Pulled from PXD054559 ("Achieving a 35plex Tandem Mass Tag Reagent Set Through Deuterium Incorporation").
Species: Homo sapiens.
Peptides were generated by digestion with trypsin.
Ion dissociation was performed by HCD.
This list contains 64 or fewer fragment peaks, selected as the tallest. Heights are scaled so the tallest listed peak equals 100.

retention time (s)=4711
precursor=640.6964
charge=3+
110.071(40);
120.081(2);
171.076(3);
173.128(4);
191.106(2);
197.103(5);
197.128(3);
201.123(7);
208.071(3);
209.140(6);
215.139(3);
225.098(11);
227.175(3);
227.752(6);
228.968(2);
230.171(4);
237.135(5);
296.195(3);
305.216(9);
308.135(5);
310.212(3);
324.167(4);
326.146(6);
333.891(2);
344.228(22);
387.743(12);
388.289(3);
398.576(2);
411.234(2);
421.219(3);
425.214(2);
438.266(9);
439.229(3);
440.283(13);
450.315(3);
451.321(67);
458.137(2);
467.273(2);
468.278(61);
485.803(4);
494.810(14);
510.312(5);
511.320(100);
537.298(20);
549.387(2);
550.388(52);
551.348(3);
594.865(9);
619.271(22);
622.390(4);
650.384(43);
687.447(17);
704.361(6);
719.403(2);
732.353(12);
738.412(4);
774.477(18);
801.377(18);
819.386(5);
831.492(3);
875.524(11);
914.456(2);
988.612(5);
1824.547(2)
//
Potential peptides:
1) [TMTpro]-YC[Trioxidation]LSILTSHVK[TMTpro] (fairly high)
Precursor mass error: -0.5 ppm
Bond coverage: 10 of 10
From protein: Elongator complex protein 1 (ELP1, O95163)
Position in protein: 835-845
Taxon: Homo sapiens
Residues whose order the peaks leave open: none
Labelled peaks:
y(1) +K[TMTpro] 451.321
y(2) +V 550.388
y(3) +H 687.447
y(3)++ 344.228
y(4) +S 774.477
y(4)++ 387.743
y(5) +T 875.524
y(5)++ 438.266
y(6) +L 988.612
y(6)++ 494.810
y(7)++ +I 551.348
y(8)++ +S 594.865
b(1) +[TMTpro]-Y 468.278
b(2) +C[Trioxidation] 619.271
b(3) +L 732.353
b(4) +S 819.386
y(6)-H2O++ 485.803
b(4)-H2O 801.377
b(5)-H2O 914.456
a(1) 440.283
a(3) 704.361
int. LS-CO 173.128
int. SH-CO 197.103
int. LT-H2O 197.128
int. LS 201.123
int. HV-CO 209.140
int. LT 215.139
int. SH 225.098
int. IL 227.175
int. HV 237.135
int. TSH-H2O 308.135
int. SHV 324.167
int. TSH 326.146
int. TSHV 425.214
int. LTSH 439.229
imm(H) 110.071
tag ion 305.216